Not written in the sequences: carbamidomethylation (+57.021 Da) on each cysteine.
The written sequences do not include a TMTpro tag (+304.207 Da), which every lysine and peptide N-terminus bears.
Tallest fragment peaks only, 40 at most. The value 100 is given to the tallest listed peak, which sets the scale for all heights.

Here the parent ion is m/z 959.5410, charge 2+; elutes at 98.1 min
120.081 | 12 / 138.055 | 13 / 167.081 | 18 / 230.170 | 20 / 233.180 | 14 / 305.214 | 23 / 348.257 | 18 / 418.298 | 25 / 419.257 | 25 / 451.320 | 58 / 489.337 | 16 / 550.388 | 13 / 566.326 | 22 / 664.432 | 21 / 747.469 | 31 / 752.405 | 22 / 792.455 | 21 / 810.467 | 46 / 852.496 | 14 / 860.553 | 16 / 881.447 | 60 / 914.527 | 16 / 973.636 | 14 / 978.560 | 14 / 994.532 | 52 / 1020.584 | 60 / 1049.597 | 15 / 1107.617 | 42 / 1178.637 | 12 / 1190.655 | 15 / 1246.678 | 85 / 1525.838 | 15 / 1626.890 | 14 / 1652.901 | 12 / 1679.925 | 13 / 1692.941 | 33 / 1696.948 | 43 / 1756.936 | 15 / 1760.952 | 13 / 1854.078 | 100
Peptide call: NFWELLM(+15.99)NVK [almost certain]
Precursor mass error: -0.3 ppm; Intensity explained: 39%; Cleavages seen: 9 of 9; Protein: Integral membrane protein 2C (Itm2c, Q5PQL7); Order not shown by the fragments: none
Assigned peaks: y1 = 451.320 | y2 = 550.388 | y3 = 664.432 | b1 = 419.257 | b2 = 566.326 | b3 = 752.405 | b4 = 881.447 | b5 = 994.532 | b6 = 1107.617 | y4-CH4SO = 747.469 | y5-CH4SO = 860.553 | y6-CH4SO = 973.636 | b7-CH4SO = 1190.655 | imm. F = 120.081 | cleaved tag = 305.214

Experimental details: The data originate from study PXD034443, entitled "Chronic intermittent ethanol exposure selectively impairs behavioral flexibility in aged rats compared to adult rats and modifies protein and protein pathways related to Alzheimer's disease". The sample analysed here came from Rattus norvegicus. Conditions of this sample: material: hippocampus; time: aged (70 weeks old at start); tmt mix: ethanol gavage and water gavage rats; fraction: 23. Enzyme: trypsin. Spectra from Q Exactive HF.